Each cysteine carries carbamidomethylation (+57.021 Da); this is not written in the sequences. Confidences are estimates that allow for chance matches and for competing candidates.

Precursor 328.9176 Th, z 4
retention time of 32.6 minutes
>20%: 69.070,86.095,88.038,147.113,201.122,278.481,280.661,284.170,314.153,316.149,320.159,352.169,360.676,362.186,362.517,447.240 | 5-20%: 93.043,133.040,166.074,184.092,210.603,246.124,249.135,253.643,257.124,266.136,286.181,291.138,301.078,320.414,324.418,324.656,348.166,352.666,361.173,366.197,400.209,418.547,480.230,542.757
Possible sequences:
1. DIHNICIYHK (0.99)
Matched intensity: 43%
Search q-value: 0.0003
Precursor neutral mass: 1311.641 Da
Stretches of unproven order: D1-I2, H3-N4, I7-Y8
Assigned peaks: 147.11 [y1 +K], 284.17 [y2 +H], 280.66 [y4^2+ +IY], 360.68 [y5^2+ +C], 278.48 [y6^3+ +I], 362.19 [y8^3+ +HN], 352.17 [y5-NH3^2+], 348.17 [b3-H2O], 88.04 [a1], 201.12 [a2], 324.66 [parent-NH3^4+], 86.10 [immonium L/I]

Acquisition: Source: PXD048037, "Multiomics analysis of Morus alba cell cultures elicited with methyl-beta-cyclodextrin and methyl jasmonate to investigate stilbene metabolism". Sample source (organism): Morus alba. Sample conditions: material: suspension culture cells; extract: total protein, phenol extraction, tryptic digest. Digestion of the proteins employed trypsin. Run on 6550 iFunnel Q-TOF LC/MS, fragmented with CID.